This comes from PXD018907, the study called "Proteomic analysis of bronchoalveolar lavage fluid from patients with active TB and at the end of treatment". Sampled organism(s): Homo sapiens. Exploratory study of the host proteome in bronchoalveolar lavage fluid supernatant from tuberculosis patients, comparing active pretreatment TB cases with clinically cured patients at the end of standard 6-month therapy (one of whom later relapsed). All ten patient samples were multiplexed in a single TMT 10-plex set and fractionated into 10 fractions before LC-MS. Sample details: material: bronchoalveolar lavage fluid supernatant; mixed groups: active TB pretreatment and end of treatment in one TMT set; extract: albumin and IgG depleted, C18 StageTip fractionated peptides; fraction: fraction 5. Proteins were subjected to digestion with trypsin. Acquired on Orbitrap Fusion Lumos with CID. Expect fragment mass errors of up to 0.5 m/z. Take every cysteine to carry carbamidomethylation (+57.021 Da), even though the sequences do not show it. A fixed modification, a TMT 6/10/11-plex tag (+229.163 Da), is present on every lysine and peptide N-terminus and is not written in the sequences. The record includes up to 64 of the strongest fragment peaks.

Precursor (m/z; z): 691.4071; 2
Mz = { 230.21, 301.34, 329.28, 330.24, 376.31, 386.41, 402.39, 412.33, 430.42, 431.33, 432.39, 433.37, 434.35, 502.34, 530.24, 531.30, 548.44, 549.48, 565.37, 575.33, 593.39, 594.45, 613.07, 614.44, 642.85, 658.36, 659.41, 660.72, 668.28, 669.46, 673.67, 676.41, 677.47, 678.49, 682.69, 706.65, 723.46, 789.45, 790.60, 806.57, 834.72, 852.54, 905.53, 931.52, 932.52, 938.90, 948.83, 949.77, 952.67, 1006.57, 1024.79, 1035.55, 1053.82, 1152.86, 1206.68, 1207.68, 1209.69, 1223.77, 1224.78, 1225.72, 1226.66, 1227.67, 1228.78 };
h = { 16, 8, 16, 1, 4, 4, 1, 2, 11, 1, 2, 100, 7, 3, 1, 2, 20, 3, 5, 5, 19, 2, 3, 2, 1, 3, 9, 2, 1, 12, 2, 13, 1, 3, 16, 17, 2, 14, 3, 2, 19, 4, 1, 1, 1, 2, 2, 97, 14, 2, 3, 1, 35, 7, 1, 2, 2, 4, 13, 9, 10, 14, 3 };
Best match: VTYLQN[Deamidated]GK, secure
Modifications: deamidation on N6; Molecular formula: C57[13C]8H106N12[15N]2O18; Precursor mass error: -1.6 ppm; Intensity explained: 76%; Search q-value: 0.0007; Order not shown by the fragments: none
Peak annotations:
  301.34 a1
  329.28 b1
  376.31 y1
  430.42 b2
  431.33 b2 isotope
  433.37 y2
  434.35 y2 isotope
  548.44 y3
  549.48 y3 isotope
  565.37 a3
  575.33 b3-H2O
  593.39 b3
  594.45 b3 isotope
  659.41 y4-NH3
  676.41 y4
  677.47 y4 isotope
  678.49 a4
  682.69 prec-H2O^2+
  706.65 b4
  789.45 y5
  790.60 y5 isotope
  806.57 a5
  834.72 b5
  949.77 b6
  952.67 y6
  1006.57 b7
  1053.82 y7